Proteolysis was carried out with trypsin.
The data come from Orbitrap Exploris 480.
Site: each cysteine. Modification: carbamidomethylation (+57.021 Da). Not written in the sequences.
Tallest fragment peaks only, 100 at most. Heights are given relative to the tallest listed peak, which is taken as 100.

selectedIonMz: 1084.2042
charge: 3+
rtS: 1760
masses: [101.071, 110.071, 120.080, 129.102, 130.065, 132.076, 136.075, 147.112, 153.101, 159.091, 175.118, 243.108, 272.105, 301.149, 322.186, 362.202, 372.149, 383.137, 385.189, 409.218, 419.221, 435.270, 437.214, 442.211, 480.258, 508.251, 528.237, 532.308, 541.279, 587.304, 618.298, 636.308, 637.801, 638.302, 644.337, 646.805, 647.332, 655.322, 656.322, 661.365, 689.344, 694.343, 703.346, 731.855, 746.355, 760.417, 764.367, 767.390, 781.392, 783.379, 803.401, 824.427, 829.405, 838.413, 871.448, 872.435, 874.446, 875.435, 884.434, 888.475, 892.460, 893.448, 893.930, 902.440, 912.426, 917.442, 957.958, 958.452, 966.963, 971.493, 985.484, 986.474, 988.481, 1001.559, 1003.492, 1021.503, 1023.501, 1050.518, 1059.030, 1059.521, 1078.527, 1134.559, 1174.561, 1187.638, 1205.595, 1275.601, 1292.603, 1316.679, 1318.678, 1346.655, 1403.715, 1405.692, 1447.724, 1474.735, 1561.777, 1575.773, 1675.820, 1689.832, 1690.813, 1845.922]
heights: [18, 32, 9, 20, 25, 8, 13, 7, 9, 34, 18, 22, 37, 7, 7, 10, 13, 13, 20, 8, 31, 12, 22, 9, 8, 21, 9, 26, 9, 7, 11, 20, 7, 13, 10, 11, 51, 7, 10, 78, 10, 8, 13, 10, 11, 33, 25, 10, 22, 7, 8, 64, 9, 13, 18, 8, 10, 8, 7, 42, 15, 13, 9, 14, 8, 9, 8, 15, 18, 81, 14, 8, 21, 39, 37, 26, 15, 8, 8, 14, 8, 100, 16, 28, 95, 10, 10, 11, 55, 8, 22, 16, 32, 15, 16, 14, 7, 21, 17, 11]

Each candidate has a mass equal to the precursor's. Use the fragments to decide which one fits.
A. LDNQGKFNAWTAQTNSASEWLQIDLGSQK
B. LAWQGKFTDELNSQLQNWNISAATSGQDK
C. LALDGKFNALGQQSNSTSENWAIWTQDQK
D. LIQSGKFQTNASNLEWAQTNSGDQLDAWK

Option A. Matched b and y fragment ions: 23 for A, 2 for B, 1 for C and 3 for D.

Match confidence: 0.90
Labelled peaks:
147.112 → y1
362.202 → y3
419.221 → y4
532.308 → y5
647.332 → y6
760.417 → y7
888.475 → y8
1001.559 → y9
1187.638 → y10
1316.679 → y11
1403.715 → y12
1561.777 → y14
781.392 → y14^2
1675.820 → y15
838.413 → y15^2
528.237 → b5
803.401 → b7
917.442 → b8
988.481 → b9
1174.561 → b10
1275.601 → b11
638.302 → b11^2
1346.655 → b12
129.102 → y1-18
871.448 → y8-17
829.405 → y15-18^2
1078.527 → parent-17^3
301.149 → int(TAQ)
101.071 → imm(Q)
120.080 → imm(F)
159.091 → imm(W)